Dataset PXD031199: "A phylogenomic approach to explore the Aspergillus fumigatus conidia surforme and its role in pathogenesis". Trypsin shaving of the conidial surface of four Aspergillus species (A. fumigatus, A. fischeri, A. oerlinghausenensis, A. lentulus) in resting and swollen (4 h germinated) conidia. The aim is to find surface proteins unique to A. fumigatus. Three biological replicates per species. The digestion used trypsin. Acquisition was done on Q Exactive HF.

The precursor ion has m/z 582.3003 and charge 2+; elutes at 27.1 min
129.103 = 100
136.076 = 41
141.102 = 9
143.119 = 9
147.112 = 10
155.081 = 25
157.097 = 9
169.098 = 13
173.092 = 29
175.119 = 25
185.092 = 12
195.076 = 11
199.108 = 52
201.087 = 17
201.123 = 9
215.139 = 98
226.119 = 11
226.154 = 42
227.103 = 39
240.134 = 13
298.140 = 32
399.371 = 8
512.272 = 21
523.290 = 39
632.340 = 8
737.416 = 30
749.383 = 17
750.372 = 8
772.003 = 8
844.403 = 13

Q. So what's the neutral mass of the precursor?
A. 1162.586 Da, from (m/z − 1.00728) × 2.

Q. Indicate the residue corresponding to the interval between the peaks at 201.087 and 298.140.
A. The residue mass of proline (P) is 97.053, which matches the gap of 97.053.

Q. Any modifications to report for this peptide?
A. Nope.

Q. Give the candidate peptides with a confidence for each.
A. AEPEPKPAEPV
Posterior probability: 0.99
Runners-up: -

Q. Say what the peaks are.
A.
- y2, 215.139
- internal PKPAE, 523.290
- b3, 298.140
- y7, 737.416
- a2, 173.092
- y5, 512.272
- b2, 201.087
- b7, 749.383